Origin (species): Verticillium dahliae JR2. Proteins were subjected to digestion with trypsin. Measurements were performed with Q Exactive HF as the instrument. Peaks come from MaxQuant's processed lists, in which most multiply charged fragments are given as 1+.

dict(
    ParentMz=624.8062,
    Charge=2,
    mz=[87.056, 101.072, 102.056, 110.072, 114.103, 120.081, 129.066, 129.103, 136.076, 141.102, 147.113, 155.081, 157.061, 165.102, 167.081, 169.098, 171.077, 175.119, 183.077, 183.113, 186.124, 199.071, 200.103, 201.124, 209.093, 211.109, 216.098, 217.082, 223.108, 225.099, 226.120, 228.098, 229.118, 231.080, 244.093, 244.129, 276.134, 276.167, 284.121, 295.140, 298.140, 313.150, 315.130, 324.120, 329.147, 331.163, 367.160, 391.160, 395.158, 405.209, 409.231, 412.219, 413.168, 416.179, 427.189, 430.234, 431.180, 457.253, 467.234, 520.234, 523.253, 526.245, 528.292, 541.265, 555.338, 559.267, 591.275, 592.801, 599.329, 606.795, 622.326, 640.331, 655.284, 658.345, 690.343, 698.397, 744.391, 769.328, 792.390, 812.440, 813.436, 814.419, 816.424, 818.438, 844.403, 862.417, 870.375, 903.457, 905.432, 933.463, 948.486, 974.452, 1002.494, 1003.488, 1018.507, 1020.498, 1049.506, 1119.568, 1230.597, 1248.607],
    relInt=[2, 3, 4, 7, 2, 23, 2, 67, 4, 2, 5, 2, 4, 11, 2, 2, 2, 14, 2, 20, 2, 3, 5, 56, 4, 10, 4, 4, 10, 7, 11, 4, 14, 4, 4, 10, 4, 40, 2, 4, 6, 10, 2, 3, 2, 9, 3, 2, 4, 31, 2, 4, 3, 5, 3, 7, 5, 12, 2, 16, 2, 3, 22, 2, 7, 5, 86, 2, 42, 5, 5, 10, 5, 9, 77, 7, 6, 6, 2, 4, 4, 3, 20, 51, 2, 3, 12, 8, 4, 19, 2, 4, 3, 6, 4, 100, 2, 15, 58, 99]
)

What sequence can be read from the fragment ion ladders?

A neutral mass of 1247.598 Da follows from the precursor at m/z 624.8062 with charge 2+.

y series, reading in from the C-terminus, initial value water plus a proton (19.018):
y1 175.119: +156.101 = R
y2 276.167: +101.048 = T
y3 405.209: +129.042 = E
y4 520.234: +115.025 = D
y5 591.275: +71.041 = A
y6 690.343: +99.068 = V
y7 818.438: +128.095 = K
y8 933.463: +115.025 = D
y9 1020.498: +87.035 = S
y10 1119.568: +99.070 = V
Last y -> MH+ (whole peptide): 129.04 = E

b-ion series, N-terminus onward, starting at 1.007 (a proton):
b2 229.118: +228.111 = possibly D + L/I, or E + V, or M + P
b4 431.180: +202.062 = possibly A + M, or D + S
b5 559.267: +128.087 = K
b6 658.345: +99.078 = V
b8 844.403: +186.058 = possibly A + D, or E + G
Gap between the last b ion and the whole peptide (MH+, less water): 386.19 = a gap of unknown composition

The peptide matched here is EVSDKVADETR; its mass is calculated as 1247.599 Da.

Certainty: 0.99
Peak annotations:
y1	175.119
y2	276.167
y3	405.209
y4	520.234
y5	591.275
y6	690.343
y7	818.438
y8	933.463
y8++	467.234
y9	1020.498
y10	1119.568
b2	229.118
b4	431.180
b5	559.267
b6	658.345
b8	844.403
y9-H2O	1002.494
b2-H2O	211.109
b3-H2O	298.140
b4-H2O	413.168
b5-H2O	541.265
b6-H2O	640.331
a1	102.056
a2	201.124
p	1248.607
internal-DK	244.129
internal-SDK-H2O	313.150
internal-SDK	331.163